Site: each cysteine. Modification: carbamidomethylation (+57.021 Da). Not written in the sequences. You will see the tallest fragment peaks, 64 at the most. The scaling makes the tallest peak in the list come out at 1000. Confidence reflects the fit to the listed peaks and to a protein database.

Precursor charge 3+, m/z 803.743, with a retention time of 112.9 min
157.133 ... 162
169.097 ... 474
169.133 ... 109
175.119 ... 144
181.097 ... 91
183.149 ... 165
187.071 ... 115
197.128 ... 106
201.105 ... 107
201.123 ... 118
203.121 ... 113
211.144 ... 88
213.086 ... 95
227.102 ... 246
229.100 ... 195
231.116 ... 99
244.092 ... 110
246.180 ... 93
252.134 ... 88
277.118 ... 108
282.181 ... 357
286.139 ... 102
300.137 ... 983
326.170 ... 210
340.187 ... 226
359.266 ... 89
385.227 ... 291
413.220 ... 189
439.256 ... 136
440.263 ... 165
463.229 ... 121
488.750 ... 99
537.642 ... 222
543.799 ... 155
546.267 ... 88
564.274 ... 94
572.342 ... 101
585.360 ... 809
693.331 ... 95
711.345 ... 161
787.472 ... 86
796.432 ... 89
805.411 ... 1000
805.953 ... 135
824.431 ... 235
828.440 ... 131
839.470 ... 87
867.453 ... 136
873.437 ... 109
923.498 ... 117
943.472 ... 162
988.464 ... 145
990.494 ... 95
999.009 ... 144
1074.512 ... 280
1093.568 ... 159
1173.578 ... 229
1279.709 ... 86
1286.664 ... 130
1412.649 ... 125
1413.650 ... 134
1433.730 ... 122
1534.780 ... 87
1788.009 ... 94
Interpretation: MPAIPVEHTFIVMDQDPELVK (almost certain, 99%)
Modified residues: none | Chemical formula: C109H173N25O32S2 | Explained intensity: 48% | Bond coverage: 13 of 20 | From protein: Aminomethyl transferase family protein (SPO0635, Q5LVR5) | Protein's organism: Ruegeria pomeroyi | Order not shown by the fragments: M1-P2, P5-H8, Q15-D16, P17-E18, V20-K21
Ions assigned: 201.105 [a2], 229.100 [b2], 246.180 [y2], 282.181 [int. PAI], 300.137 [b3], 326.170 [int. PVE], 340.187 [int. PEL], 359.266 [y3], 385.227 [a4], 413.220 [b4], 439.256 [int. IPVE], 463.229 [y8-H2O 2+], 488.750 [b9 2+], 564.274 [int. PVEHT], 585.360 [y5], 711.345 [int. PVEHTF], 828.440 [y7], 943.472 [y8], 990.494 [y17-NH3 2+], 999.009 [y17 2+], 1074.512 [y9], 1173.578 [y10], 1286.664 [y11], 1433.730 [y12], 1534.780 [y13]

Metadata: The study's record names Alteromonas macleodii and Ruegeria pomeroyi DSS-3. Conditions of this sample: strain: DSS-3; material: cells; medium: glucose + acetate. Proteolysis: trypsin. Mass spectrometer: Orbitrap Fusion.